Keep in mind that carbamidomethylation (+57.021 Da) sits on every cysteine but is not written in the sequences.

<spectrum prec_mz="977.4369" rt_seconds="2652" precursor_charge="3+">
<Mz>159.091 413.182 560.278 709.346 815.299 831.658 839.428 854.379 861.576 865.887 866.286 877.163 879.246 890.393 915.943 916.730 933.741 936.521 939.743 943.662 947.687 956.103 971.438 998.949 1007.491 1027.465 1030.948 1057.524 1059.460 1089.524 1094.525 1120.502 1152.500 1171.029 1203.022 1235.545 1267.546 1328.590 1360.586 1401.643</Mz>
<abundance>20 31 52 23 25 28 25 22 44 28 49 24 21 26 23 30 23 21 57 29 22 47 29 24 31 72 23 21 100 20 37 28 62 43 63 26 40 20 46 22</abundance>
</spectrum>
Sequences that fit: {"LPWETWGSGGEGNSAGGAERPGPM[Oxidation]GEAEK": 0.90}
Elemental formula: C124H184N36O45S
Theoretical neutral mass: 2929.2937 Da
Error: -1.6 ppm
Explained intensity: 57%
Protein match: DNA-binding protein RFX5 (RFX5, P48382)
Residues: 498-526
Organism: Homo sapiens
Order not fixed by the main ion series: S8-E11, G12-A15, G16-K29
Peak labels: 1401.643 is y14, 865.887 is y18++, 1030.948 is y22++, 1059.460 is y23++, 1152.500 is y24++, 1203.022 is y25++, 1267.546 is y26++, 1360.586 is y27++, 939.743 is y28+++, 998.949 is y22-CH4SO++, 1027.465 is y23-CH4SO++, 1120.502 is y24-CH4SO++, 1171.029 is y25-CH4SO++, 1235.545 is y26-CH4SO++, 1328.590 is y27-CH4SO++, 956.103 is prec-CH4SO+++, 971.438 is prec-H2O+++, 413.182 is int PWE, 159.091 is W immonium

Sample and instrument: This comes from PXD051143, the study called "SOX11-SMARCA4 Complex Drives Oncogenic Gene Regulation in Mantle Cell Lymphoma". Sample: Homo sapiens. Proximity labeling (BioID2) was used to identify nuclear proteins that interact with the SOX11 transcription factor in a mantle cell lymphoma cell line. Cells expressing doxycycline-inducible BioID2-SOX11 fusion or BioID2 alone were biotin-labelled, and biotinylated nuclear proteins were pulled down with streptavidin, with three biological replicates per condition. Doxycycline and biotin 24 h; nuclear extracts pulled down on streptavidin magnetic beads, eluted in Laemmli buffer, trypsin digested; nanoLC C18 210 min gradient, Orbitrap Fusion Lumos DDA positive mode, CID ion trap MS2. Sample conditions: strain: JVM2; material: nuclear protein extract; genotype: BioID2-SOX11 fusion; treatment: doxycycline 0.1 ug/mL and biotin 50 uM; time: 24 h; extract: streptavidin pull-down of biotinylated proteins. Digestion enzyme: trypsin. The fragmentation method was HCD, and the measurements were made on Orbitrap Fusion Lumos.